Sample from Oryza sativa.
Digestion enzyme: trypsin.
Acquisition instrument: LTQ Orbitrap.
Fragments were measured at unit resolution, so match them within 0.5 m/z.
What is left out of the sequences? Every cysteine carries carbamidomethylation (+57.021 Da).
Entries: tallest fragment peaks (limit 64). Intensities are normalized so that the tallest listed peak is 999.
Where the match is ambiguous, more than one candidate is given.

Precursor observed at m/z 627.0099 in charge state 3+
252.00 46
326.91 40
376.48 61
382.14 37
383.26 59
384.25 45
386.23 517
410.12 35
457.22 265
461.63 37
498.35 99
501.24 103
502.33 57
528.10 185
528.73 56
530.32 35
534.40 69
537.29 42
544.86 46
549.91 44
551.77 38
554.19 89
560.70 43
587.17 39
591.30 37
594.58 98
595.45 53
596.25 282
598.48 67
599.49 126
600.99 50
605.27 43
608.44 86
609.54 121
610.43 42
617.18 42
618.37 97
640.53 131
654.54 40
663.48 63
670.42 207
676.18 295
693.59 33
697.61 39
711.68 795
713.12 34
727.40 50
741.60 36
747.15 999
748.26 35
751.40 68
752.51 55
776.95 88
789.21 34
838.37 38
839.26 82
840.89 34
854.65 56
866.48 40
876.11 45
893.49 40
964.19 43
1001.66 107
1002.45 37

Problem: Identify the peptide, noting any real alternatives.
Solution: AVGVNLPGGGAASSAAAAAPAAK
Certainty: confident

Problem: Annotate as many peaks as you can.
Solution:
- 386.23: y4
- 457.22: y5
- 528.10: y6
- 599.49: y7
- 670.42: y8
- 663.48: y17(2+)
- 776.95: y19(2+)
- 554.19: b6
- 893.49: b11
- 676.18: b17(2+)
- 711.68: b18(2+)
- 747.15: b19(2+)
- 537.29: b6-17
- 596.25: b15-18(2+)

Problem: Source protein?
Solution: Elongation factor 1-beta (Os07g0662500, P29545), residues 73 to 95 (shared; other genes: 1).

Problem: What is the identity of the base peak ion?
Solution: mz=747.15; ion=b19(2+); description=the first 19 residues (AVGVNLPGGGAASSAAAAA), charge 2+

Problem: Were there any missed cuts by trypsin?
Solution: No missed sites.

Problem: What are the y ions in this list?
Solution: y4, y5, y6, y7, y8, y17 and y19.